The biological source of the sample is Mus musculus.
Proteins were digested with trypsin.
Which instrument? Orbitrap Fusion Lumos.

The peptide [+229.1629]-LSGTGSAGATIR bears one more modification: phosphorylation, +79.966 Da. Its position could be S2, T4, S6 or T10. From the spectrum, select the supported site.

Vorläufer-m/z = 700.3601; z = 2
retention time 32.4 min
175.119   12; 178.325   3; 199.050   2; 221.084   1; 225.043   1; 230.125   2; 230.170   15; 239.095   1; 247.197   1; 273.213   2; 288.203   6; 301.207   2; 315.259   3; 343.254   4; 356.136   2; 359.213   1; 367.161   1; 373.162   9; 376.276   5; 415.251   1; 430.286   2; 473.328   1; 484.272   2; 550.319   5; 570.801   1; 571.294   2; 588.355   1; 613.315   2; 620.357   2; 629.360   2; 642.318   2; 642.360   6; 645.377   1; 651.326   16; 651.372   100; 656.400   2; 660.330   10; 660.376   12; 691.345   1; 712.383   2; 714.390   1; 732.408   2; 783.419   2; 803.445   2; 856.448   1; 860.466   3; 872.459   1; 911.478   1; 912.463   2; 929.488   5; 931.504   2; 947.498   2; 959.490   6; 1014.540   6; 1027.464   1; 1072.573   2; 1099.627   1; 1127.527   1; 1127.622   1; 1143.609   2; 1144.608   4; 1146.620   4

The site is T10: [+229.1629]-LSGTGSAGAT[+79.9663]IR. The site that agrees with b6 at 732.408, b7 at 803.445 and b8 at 860.466 is T10 and not S6. The modification must be on T10, not on T4, to fit b7 at 803.445, b8 at 860.466 and b9 at 931.504. Compatible with b2 at 430.286, b7 at 803.445 and b8 at 860.466: T10. Not compatible: S2.

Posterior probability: 0.99
Ion assignments: 175.119 (y1), 230.170 (whole tag), 288.203 (y2), 315.259 (a1), 343.254 (b1), 430.286 (b2), 588.355 (b4), 645.377 (b5), 651.372 (parent-H3PO4++), 732.408 (b6), 803.445 (b7), 860.466 (b8), 872.459 (y10-H3PO4), 931.504 (b9), 959.490 (y11-H3PO4), 1014.540 (b10-H3PO4), 1127.622 (b11-H3PO4)